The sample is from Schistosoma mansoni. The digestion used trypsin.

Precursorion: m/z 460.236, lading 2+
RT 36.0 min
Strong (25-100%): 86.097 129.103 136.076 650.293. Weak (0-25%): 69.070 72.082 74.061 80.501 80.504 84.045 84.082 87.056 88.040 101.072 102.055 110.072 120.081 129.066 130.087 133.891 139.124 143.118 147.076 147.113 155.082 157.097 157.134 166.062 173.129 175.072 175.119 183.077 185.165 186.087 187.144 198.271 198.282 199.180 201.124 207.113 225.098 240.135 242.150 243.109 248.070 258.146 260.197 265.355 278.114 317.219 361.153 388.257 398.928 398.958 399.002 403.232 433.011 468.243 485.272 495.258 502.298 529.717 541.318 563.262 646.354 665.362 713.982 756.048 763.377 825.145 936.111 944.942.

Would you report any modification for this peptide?
Yes. On the peptide: carbamidomethylation on C5.

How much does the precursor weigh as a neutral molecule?
918.457 Da; that is (m/z − 1.00728) times 2.

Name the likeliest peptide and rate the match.
  GVISC[Carbamidomethyl]LDR, firm, 98%

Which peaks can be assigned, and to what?
  175.119 y1
  403.232 y3
  563.262 y4
  650.293 y5
  763.377 y6
  157.097 b2
  129.103 a2
  173.129 internal IS-CO
  201.124 internal IS
  248.070 internal SC[Carbamidomethyl]
  361.153 internal ISC[Carbamidomethyl]
  72.082 immonium V
  86.097 immonium L/I
  88.040 immonium D

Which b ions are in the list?
b2.

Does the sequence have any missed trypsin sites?
No, none.